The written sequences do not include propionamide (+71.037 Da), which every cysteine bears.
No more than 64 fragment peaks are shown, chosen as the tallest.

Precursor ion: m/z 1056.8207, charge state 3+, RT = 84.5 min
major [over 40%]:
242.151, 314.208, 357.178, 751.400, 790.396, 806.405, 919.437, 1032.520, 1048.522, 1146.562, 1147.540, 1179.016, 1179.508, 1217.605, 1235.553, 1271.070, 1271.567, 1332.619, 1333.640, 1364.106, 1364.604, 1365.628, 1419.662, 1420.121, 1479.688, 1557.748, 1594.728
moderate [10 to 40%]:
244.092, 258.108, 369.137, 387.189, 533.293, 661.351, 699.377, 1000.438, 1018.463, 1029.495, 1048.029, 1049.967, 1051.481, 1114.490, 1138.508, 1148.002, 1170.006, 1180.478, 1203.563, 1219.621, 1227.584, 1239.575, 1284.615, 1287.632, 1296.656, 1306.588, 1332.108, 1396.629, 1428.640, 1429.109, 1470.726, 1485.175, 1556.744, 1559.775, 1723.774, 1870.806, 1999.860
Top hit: SLLQDAAIEEVEM[Oxidation]EDFDANIEEQKEEK (99%)
PTMs: oxidation on M13
Molecular formula: C133H210N32O55S
Monoisotopic mass: 3167.4340 Da
Explained intensity: 64%
Bond coverage: 21 of 26
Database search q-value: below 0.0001
Protein match: YLP motif-containing protein 1 (YLPM1, P49750)
Taxon: Homo sapiens
Residues whose order the peaks leave open: S1-L3, K24-K27
Ions assigned:
242.151	LQ internal
244.092	QD internal
258.108	EQ internal
314.208	b3
357.178	LQD internal
387.189	y3-H2O
533.293	y4
661.351	y5
699.377	b7
790.396	y6
919.437	y7
1000.438	y16^2
1032.520	y8
1049.967	y17^2
1114.490	y18^2
1146.562	y9
1170.006	y19-H2O^2
1179.016	y19^2
1179.508	y19^2 isotope
1217.605	y10
1235.553	y20^2
1271.070	y21^2
1271.567	y21^2 isotope
1306.588	y22^2
1332.108	y23-CH4SO^2
1332.619	y11
1364.106	y23^2
1364.604	y23^2 isotope
1428.640	b13-NH3
1479.688	y12
1556.744	b14-H2O
1557.748	b14-H2O isotope
1594.728	y13
1723.774	y14
1870.806	y15
1999.860	y16

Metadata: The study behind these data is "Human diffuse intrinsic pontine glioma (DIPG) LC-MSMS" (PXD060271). The sample comes from Homo sapiens. Enzyme used for proteolysis: trypsin. Precursors were fragmented using HCD; instrument: Q Exactive HF.